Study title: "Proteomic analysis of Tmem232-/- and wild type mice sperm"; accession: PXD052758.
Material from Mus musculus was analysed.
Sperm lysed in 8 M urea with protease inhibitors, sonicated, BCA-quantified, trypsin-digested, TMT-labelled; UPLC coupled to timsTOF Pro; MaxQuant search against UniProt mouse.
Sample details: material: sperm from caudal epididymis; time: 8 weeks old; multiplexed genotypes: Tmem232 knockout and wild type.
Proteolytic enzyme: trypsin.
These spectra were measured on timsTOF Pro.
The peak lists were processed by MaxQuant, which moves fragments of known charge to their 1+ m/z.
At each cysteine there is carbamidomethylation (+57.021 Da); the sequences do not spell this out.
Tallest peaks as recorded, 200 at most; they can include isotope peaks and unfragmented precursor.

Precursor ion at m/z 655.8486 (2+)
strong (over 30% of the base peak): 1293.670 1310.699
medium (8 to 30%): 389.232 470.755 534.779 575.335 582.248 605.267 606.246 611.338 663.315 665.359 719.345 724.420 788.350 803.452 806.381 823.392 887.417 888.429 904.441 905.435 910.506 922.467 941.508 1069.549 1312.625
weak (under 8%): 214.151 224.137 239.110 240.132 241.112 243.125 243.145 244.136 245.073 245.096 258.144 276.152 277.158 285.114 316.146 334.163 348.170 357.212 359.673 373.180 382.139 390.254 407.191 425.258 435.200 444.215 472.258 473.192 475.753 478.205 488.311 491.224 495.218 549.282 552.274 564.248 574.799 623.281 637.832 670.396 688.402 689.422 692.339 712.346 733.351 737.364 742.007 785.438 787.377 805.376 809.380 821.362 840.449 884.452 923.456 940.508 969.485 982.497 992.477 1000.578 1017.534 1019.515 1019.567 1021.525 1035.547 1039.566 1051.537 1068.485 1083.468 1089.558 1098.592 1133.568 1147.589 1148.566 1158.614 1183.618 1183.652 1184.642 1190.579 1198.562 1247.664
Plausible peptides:
1. QLEHDISVIEK (prob. 0.99)
Mods: none
Precursor mass error: -3.9 ppm
Bond coverage: 8 of 10
Observed mass: 1309.683 Da
Order taken from the database: Q1-L2, E10-K11
Peaks accounted for:
precursor: 1310.699
b7: 823.392
b8-NH3: 905.435
y7: 803.452
b5-NH3: 606.246
b7-NH3: 806.381
b5-H2O: 605.267
y3: 389.232
b8: 922.467
y8++: 470.755
b6-NH3: 719.345
y9: 1069.549
y5: 575.335
b8-H2O: 904.441
b4-NH3: 491.224
y9-H2O: 1051.537
y2-H2O: 258.144
b7-H2O: 805.376
internal LEHD: 495.218
y7-H2O: 785.438
b9-H2O: 1017.534
y8: 940.508
b5: 623.281
b9: 1035.547
b6-H2O++: 359.673
y4: 488.311
a2: 214.151
y2: 276.152
b2-H2O: 224.137